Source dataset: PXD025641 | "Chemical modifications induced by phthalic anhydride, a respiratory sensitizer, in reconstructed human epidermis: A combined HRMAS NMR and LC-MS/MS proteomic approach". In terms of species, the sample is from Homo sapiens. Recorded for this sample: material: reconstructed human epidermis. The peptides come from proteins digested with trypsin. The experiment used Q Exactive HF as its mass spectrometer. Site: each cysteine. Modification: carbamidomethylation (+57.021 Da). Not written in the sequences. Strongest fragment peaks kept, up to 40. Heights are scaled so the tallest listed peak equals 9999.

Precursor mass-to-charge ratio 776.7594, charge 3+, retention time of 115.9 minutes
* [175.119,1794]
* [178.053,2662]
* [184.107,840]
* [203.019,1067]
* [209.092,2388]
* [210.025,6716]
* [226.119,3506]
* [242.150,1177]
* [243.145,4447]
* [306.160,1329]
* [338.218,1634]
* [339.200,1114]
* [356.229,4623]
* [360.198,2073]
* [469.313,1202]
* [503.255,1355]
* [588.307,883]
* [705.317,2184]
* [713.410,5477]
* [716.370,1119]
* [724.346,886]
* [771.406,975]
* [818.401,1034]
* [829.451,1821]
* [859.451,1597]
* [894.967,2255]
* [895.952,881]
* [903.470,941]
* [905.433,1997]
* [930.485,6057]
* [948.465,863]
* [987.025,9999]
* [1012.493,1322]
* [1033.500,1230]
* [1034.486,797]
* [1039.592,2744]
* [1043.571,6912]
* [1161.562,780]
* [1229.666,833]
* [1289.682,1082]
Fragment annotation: 175.119 -> y1; 360.198 -> y3; 588.307 -> y5; 716.370 -> y6; 829.451 -> y7; 1039.592 -> y9; 859.451 -> y15++; 894.967 -> y16++; 930.485 -> y17++; 987.025 -> y18++; 1043.571 -> y19++; 243.145 -> b2; 356.229 -> b3; 469.313 -> b4; 1289.682 -> b12; 226.119 -> b2-NH3; 338.218 -> b3-H2O; 339.200 -> b3-NH3; 242.150 -> int(LQ)
Match: NKIIAATIENAQPILQIDNAR and a sodium ion in place of a proton (+21.982 Da), position not fixed by the fragments (confidence 90%)
Protein: Keratin, type I cytoskeletal 16 (KRT16, P08779) | Position in protein: 176-196